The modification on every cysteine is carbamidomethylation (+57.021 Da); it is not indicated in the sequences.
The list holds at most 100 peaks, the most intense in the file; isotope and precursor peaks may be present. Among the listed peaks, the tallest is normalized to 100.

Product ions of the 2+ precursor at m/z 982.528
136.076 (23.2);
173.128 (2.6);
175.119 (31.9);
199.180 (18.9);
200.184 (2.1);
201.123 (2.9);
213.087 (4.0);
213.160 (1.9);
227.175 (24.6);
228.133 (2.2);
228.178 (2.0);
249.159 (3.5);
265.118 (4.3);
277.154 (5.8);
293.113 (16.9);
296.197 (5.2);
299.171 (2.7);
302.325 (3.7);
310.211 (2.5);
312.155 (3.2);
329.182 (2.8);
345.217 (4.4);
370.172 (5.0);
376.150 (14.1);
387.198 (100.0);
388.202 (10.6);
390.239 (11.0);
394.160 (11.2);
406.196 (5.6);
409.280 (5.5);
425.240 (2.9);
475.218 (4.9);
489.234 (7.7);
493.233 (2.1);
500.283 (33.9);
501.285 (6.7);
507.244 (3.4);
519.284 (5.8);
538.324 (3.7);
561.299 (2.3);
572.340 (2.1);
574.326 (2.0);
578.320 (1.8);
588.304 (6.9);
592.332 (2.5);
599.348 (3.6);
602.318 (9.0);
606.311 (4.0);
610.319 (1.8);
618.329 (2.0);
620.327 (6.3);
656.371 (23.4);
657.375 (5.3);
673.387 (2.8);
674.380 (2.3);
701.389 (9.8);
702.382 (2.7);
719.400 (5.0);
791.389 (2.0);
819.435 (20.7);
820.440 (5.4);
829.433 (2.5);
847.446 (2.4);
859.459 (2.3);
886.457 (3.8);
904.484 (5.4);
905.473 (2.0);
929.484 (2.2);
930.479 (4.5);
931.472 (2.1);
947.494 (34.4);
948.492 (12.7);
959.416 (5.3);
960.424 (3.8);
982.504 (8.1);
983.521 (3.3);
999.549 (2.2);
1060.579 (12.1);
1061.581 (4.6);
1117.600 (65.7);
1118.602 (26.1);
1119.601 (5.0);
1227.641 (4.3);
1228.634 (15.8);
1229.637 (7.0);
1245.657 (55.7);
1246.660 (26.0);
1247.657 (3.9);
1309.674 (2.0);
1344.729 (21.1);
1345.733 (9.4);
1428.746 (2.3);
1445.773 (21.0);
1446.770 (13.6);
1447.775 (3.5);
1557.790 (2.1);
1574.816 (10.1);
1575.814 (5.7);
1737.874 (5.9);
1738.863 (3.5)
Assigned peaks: y1 +R 175.119; y3 +PD 387.198; y4 +I 500.283; y5 +V 599.348; y6 +G 656.371; y7 +Y 819.435; y8 +Q 947.494; y9 +I 1060.579; y10 +G 1117.600; y11 +Q 1245.657; y12 +V 1344.729; y13 +T 1445.773; y14 +E 1574.816; y15 +Y 1737.874; b2 +LL 227.175; b3 +Y 390.239; b4 +E 519.284; b5 +T 620.327; b6 +V 719.400; b8 +QG 904.484; y3-NH3 370.172; y8-H2O 929.484; y11-H2O 1227.641; y11-NH3 1228.634; y13-NH3 1428.746; y14-NH3 1557.790; b5-H2O 602.318; b6-H2O 701.389; b9-H2O 999.549; a2 199.180; a5 592.332; internal TV-CO 173.128; internal TV 201.123; internal PD 213.087; internal VI 213.160; internal VQ 228.133; internal LY-CO 249.159; internal YE-CO 265.118; internal LY 277.154; internal YE 293.113; internal QGI 299.171; internal VIP 310.211; internal TVQ 329.182; internal YET-H2O 376.150; internal YET 394.160; internal LYE 406.196; internal VIPD 425.240; internal LYET 507.244; imm. Y 136.076; a2 iso1 200.184; b2 iso1 228.178; y3 iso1 388.202; y4 iso1 501.285; y6 iso1 657.375; y7 iso1 820.440; y8 iso1 948.492; y9 iso1 1061.581; y10 iso1 1118.602; y10 iso2 1119.601; y11-NH3 iso1 1229.637; y11 iso1 1246.660; y11 iso2 1247.657; y12 iso1 1345.733; y13 iso1 1446.770; y13 iso2 1447.775; y14 iso1 1575.814; y15 iso1 1738.863
Assignment: LLYETVQGIQYGVIPDR, 0.99
Chemical formula: C90H142N22O27; Calculated mass: 1963.0415 Da; Intensity explained: 88%; Bonds covered: 14 of 16; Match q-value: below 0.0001; Residues whose order the peaks leave open: P15-D16

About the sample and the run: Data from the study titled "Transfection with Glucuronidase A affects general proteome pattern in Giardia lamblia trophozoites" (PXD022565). The sample is from Giardia duodenalis assemblage B. Experimental condition: strain: WBC6; material: trophozoites; genotype: wild type (untransfected); medium: modified TYI-S-33. For digestion, trypsin was used. Fragmentation by HCD; spectra measured on Q Exactive HF.